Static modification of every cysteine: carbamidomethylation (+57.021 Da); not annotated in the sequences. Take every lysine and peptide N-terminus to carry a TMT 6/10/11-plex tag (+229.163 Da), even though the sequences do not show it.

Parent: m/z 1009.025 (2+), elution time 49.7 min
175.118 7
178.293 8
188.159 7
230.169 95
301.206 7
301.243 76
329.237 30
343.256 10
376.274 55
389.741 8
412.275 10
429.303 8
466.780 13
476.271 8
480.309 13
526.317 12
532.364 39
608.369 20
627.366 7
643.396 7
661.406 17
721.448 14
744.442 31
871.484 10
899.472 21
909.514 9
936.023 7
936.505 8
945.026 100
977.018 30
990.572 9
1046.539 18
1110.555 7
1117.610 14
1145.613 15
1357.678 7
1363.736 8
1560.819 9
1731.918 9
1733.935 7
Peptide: VM[Oxidation]NTGSQFVM[Oxidation]EGVK, highly likely, 90%
Chemical formula: C81[13C]8H147N19[15N]2O27S2
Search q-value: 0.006
Precursor neutral mass: 2016.035 Da
Residues whose order the peaks leave open: N3-M10, G12-V13
Fragment annotation: 230.169: whole tag, 301.243: a1, 376.274: y1, 532.364: y3, 744.442: y5-CH4SO, 329.237: b1, 899.472: b7-CH4SO, 1046.539: b8-CH4SO, 661.406: y4, 1145.613: b9-CH4SO, 526.317: b3-CH4SO, 412.275: b2-CH4SO, 476.271: b2, 1363.736: y11-CH4SO, 643.396: y4-H2O, 627.366: b4-CH4SO

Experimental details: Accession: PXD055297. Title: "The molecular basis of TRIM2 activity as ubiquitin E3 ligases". The study's record names Homo sapiens and Mus musculus. The sample: method: TMT isobaric labelling, high pH reversed-phase fractionation, nanoLC-MS/MS DDA; fraction: fraction 3. Digestion protease: trypsin. The peptide ions were fragmented by HCD.